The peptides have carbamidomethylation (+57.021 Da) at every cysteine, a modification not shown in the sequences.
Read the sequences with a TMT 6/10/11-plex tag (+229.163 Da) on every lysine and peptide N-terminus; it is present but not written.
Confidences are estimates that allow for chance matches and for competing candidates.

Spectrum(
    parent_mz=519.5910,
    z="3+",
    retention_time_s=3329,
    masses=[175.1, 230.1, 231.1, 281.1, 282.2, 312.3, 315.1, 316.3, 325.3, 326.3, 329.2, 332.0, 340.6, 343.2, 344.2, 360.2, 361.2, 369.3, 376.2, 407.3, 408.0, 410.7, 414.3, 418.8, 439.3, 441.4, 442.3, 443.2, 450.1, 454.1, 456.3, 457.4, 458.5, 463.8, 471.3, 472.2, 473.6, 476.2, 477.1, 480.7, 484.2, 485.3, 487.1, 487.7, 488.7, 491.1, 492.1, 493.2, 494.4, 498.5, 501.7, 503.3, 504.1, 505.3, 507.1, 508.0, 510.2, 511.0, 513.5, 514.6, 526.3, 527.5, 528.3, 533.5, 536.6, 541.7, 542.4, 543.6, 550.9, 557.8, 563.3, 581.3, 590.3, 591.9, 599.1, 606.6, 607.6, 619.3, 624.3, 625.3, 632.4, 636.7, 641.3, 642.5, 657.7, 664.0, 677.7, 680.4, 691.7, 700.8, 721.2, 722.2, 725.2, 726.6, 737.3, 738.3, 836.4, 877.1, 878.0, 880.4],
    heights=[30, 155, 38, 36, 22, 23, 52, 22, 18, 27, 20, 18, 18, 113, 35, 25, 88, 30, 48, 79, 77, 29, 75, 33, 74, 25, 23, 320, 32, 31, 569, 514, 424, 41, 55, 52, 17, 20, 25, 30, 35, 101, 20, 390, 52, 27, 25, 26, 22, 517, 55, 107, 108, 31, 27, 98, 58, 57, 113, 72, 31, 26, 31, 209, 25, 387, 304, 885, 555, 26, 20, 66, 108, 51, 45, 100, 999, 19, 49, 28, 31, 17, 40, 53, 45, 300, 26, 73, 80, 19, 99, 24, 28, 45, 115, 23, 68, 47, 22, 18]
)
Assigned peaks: [(175.1, "y1"), (361.2, "y5^2"), (443.2, "y3"), (513.5, "p-H2O^3"), (581.3, "b3"), (590.3, "y4"), (680.4, "b4"), (691.7, "b10^2"), (721.2, "y5"), (722.2, "y5 M+1"), (737.3, "b5"), (738.3, "b5 M+1"), (836.4, "b6")]
Matches:
* SYTVGVMM(ox)MHR | 75%
* SYTVGVM(ox)MMHR | 5%
* SYTVGVMMM(ox)HR | 5%
Too few site-determining ions to place the modification firmly.
Protein: Serpin H1 (SERPINH1, P50454)
Position in protein: 229-239
Taxon: Homo sapiens

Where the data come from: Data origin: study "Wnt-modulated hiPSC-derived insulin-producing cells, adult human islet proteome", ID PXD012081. Sampled organism(s): Homo sapiens. Experimental condition: run type: fraction series; material: hiPSC-derived pancreatic endocrine cells and adult pancreatic islets (mixed in TMT pool); extract: basic pH reversed-phase peptide fraction. Digestion of the proteins employed trypsin. Data were collected with CID fragmentation on Orbitrap Fusion. MS2 resolution: low (0.5 m/z tolerance).